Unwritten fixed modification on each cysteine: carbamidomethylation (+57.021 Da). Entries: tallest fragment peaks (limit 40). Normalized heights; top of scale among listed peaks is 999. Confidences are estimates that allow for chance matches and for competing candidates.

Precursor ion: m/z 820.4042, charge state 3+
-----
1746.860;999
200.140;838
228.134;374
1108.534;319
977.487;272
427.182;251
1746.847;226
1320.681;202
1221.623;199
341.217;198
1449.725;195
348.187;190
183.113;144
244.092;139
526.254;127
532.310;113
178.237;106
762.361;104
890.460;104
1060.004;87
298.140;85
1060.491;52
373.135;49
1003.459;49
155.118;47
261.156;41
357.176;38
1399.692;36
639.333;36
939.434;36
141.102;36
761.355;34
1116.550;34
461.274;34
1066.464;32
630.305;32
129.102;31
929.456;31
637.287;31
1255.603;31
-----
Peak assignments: 261.156 [y2 +NK]; 348.187 [y3 +S]; 461.274 [y4 +I]; 532.310 [y5 +A]; 762.361 [y7 +DD]; 890.460 [y8 +K]; 977.487 [y9 +S]; 1108.534 [y10 +M]; 1221.623 [y11 +L]; 1320.681 [y12 +V]; 1449.725 [y13 +E]; 1746.860 [y16 +PAE]; 1060.004 [y19++ +NEE]; 1116.550 [y20++ +L]; 228.134 [b2 +NL]; 341.217 [b3 +L]; 129.102 [y1-H2O]; 630.305 [y6-NH3]; 929.456 [y17-H2O++]; 200.140 [a2]; 244.092 [internal-NE]; 298.140 [internal-EPA]; 357.176 [internal-LNE]; 373.135 [internal-NEE]; 427.182 [internal-EEPA]; 526.254 [internal-PAEEV]; 639.333 [internal-PAEEVL]
Call: NLLNEEPAEEVLMSKDDAISNK
Match confidence: confident
Mods: none | Formula: C103H171N27O40S | Precursor mass error: +0.4 ppm | Share of listed intensity explained: 86% | Backbone bonds with an ion: 14 of 21 | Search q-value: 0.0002 | Precursor neutral mass: 2458.191 Da | Order taken from the database: N1-L2, N4-E6, P7-E9, N21-K22

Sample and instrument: The study's record names Spodoptera frugiperda and Trichoplusia ni. Sample details: strain: High Five; material: cells; extract: tryptic peptides, high pH reversed-phase prefractionated; method: MaxQuant Andromeda peak list, HCD FTMS. Protease for the digest: trypsin. Peaks come from MaxQuant's processed lists, in which most multiply charged fragments are given as 1+.